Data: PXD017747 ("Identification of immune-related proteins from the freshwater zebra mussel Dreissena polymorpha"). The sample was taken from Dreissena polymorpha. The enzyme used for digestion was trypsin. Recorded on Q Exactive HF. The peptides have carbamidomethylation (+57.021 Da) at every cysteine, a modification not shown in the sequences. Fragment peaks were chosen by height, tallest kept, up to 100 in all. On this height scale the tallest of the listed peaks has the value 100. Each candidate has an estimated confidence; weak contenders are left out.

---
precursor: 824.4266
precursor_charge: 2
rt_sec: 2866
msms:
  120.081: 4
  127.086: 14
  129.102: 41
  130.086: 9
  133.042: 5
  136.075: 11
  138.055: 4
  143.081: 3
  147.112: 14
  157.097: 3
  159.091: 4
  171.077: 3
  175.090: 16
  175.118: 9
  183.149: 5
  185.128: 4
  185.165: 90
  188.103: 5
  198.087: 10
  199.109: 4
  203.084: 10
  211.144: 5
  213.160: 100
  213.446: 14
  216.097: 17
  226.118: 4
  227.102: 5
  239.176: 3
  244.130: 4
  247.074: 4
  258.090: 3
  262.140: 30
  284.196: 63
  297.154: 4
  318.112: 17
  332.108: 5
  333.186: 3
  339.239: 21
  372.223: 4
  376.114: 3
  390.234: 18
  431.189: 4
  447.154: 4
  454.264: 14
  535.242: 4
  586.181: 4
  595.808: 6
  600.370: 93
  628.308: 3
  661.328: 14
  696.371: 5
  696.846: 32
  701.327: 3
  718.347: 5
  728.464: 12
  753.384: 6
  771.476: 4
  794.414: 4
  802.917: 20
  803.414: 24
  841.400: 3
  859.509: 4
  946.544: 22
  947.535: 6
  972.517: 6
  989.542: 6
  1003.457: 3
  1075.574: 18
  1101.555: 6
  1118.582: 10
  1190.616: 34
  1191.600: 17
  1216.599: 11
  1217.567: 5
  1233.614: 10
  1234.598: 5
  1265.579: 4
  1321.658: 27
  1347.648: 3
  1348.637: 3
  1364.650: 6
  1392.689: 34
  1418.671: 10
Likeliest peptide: no peptide assigned
Measured neutral mass: 1646.839 Da